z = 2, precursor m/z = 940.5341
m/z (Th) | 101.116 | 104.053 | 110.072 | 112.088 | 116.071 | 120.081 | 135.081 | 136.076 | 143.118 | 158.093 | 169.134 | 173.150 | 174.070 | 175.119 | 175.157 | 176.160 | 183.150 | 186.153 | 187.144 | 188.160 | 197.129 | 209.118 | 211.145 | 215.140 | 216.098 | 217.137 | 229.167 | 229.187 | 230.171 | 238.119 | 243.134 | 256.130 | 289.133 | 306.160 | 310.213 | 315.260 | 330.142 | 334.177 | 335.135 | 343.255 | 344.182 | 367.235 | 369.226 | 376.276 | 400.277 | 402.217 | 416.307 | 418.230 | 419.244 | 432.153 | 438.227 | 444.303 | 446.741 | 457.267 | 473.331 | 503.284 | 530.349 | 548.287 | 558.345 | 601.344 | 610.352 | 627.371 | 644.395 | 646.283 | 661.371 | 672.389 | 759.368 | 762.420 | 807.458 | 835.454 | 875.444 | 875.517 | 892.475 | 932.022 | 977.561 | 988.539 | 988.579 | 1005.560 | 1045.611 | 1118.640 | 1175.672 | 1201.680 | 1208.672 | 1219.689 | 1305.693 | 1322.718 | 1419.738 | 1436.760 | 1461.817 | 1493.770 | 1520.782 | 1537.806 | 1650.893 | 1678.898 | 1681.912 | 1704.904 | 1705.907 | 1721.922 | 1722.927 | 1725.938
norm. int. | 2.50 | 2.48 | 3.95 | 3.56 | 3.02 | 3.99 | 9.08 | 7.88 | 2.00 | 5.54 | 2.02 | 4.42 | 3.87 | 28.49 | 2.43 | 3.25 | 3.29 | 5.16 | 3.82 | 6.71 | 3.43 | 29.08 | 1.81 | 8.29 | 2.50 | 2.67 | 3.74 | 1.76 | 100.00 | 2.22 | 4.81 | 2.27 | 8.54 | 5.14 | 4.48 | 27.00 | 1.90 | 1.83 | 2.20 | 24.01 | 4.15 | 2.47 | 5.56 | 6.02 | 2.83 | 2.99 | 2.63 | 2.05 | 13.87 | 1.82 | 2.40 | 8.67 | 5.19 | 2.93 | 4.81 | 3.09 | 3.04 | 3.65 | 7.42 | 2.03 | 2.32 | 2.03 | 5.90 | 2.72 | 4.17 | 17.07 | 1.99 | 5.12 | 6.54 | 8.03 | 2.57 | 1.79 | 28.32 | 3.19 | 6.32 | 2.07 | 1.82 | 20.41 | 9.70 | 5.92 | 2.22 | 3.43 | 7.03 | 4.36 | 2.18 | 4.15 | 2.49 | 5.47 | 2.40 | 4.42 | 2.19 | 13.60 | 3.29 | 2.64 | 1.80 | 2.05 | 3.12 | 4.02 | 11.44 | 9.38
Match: [TMT6plex]-ITNNYGLLTLEIMR
Assignment confidence: 99%
Chemical formula: C81[13C]4H143N20[15N]O24S | Mass error: +5.1 ppm | Backbone bonds with an ion: 13 of 13 | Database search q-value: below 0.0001 | Source protein: Myomesin-3 (Myom3, A2ABU4) | Residues: 206-219 | Organism: Mus musculus | Observed mass: 1879.054 Da | Order not shown by the fragments: none
Assigned peaks:
175.119 → y1
306.160 → y2
419.244 → y3
548.287 → y4
661.371 → y5
762.420 → y6
988.579 → y8
1045.611 → y9
1208.672 → y10
1322.718 → y11
1436.760 → y12
1537.806 → y13
343.255 → b1
444.303 → b2
558.345 → b3
672.389 → b4
835.454 → b5
892.475 → b6
1005.560 → b7
1118.640 → b8
1219.689 → b9
1461.817 → b11
158.093 → y1-NH3
289.133 → y2-NH3
402.217 → y3-NH3
1305.693 → y11-NH3
1419.738 → y12-NH3
1520.782 → y13-NH3
875.444 → b6-NH3
988.539 → b7-NH3
1201.680 → b9-H2O
315.260 → a1
416.307 → a2
530.349 → a3
644.395 → a4
807.458 → a5
977.561 → a7
932.022 → precursor-NH3++
187.144 → internal LT-CO
197.129 → internal LT-H2O
215.140 → internal LT
216.098 → internal TN
243.134 → internal LE
330.142 → internal TNN
334.177 → internal YGL
335.135 → internal NYG
344.182 → internal TLE
457.267 → internal LTLE
104.053 → immonium M
112.088 → immonium R-NH3
136.076 → immonium Y
230.171 → whole tag

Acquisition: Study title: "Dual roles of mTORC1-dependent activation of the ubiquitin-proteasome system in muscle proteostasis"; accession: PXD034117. This one is from Mus musculus. The protease used was trypsin. The instrument was Q Exactive HF.